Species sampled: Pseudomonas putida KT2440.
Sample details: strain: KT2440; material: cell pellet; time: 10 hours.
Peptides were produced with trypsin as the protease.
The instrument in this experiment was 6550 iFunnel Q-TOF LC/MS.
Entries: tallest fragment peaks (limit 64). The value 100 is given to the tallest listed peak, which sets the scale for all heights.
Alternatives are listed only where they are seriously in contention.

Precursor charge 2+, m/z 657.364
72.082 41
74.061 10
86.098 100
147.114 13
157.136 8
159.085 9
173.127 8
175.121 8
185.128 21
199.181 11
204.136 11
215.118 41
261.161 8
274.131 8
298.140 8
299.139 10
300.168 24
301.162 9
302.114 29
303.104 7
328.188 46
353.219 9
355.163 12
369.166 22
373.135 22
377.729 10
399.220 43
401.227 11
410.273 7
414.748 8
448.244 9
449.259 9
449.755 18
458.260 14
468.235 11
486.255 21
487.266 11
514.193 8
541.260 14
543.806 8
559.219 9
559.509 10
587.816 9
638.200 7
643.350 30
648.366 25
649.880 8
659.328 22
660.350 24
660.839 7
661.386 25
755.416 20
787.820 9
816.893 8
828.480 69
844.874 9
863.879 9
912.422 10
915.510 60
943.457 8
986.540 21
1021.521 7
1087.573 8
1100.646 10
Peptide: VDLASPEAASILK, 90%
PTMs: none
Chemical formula: C58H100N14O20
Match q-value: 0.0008
Organism: Pseudomonas putida
Measured neutral mass: 1312.713 Da
Order not shown by the fragments: V1-L3, P6-L12
Peaks accounted for: immonium L/I at 86.098, y8 at 828.480, y9 at 915.510, b3 at 328.188, b4 at 399.220, immonium V at 72.082, p-H2O++ at 648.366, internal LA at 185.128, b5 at 486.255, y10 at 986.540, y9-NH3++ at 449.755, y9++ at 458.260, y1 at 147.114, y9-H2O++ at 449.259, y8++ at 414.748, internal PEA at 298.140